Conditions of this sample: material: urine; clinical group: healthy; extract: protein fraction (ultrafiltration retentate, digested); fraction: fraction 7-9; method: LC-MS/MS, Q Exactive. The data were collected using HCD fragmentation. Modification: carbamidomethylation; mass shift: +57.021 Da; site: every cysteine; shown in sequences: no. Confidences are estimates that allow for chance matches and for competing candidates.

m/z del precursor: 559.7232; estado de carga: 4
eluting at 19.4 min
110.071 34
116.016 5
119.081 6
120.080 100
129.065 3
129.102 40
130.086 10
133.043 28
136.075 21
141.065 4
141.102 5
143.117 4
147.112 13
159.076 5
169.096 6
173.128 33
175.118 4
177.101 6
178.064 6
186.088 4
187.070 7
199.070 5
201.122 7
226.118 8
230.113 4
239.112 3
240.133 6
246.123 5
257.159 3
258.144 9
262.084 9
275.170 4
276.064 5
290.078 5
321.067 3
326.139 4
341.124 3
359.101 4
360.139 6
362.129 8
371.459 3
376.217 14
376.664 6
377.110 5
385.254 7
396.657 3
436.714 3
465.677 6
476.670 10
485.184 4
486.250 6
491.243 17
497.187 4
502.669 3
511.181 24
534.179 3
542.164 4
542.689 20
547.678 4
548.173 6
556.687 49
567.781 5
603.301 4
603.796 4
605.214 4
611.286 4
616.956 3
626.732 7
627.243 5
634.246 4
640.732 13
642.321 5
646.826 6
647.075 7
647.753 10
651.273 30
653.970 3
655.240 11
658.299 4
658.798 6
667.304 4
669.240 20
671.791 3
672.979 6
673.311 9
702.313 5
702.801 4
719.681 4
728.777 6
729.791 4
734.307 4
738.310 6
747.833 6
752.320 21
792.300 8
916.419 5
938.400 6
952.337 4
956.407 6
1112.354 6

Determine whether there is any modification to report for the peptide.
No reportable modification.

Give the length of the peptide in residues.
Number of residues: 18.

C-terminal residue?
Lysine, symbol K.

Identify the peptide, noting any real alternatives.
CEDHIHCCPAGFTCDTQK
ID confidence: firm

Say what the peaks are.
147.11: y1
275.17: y2
376.22: y3
491.24: y4
246.12: y4²⁺
651.27: y5
326.14: y5²⁺
752.32: y6
376.66: y6²⁺
956.41: y8
290.08: b2
542.16: b4
655.24: b5
792.30: b6
396.66: b6²⁺
952.34: b7
476.67: b7²⁺
1112.35: b8
556.69: b8²⁺
371.46: b8³⁺
605.21: b9²⁺
640.73: b10²⁺
669.24: b11²⁺
129.10: y1-H2O
130.09: y1-NH3
257.16: y2-H2O
258.14: y2-NH3
634.25: y5-NH3
734.31: y6-H2O
938.40: y8-H2O
547.68: b8-H2O²⁺
133.04: a1
262.08: a2
377.11: a3
129.07: int(AG)
141.10: int(PA-CO)
169.10: int(PA)
226.12: int(PAG)
230.11: int(TQ)
276.06: int(CD)
321.07: int(CC)
110.07: immonium H
120.08: immonium F

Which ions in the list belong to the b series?
b2, b4, b5, b6, b7, b8, b9, b10 and b11.